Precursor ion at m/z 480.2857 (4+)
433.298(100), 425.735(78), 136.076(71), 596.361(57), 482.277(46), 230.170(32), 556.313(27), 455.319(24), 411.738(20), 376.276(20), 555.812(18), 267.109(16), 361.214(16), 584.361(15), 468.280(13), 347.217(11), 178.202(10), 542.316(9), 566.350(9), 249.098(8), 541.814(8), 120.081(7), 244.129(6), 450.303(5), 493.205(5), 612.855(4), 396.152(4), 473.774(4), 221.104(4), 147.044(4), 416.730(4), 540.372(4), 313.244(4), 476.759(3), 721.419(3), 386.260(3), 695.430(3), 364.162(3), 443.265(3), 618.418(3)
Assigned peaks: {"376.276": "y1 +K(+229.16)", "433.298": "y2 +G", "596.361": "y3 +Y", "695.430": "y4 +V", "455.319": "b2 +K(+229.16)P", "584.361": "b3 +E", "721.419": "b4 +H", "361.214": "b4^2", "425.735": "b5^2 +E", "482.277": "b6^2 +L", "555.812": "b7^2 +F", "566.350": "b3-18", "416.730": "b5-18^2", "249.098": "internal-EH-18", "267.109": "internal-EH", "364.162": "internal-PEH", "396.152": "internal-EHE", "493.205": "internal-PEHE", "120.081": "F immonium", "136.076": "Y immonium", "230.170": "whole tag"}
Sequences that fit:
* K(+229.16)PEHELFLVYGK(+229.16) (prob. 0.90)
* (+229.16)-KPEHELFLVYGK(+229.16) (prob. 0.10)
The peaks do not settle the modification site.
Share of listed intensity explained: 79% | Bonds covered: 10 of 11 | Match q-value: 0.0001 | Protein match: Prolow-density lipoprotein receptor-related protein 1 (Lrp1, Q91ZX7) | Protein positions: 522-533

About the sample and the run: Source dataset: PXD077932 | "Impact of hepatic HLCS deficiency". The material is from Mus musculus. Enzyme used for proteolysis: trypsin. The spectra come from Orbitrap Fusion Lumos, and fragmentation was by HCD.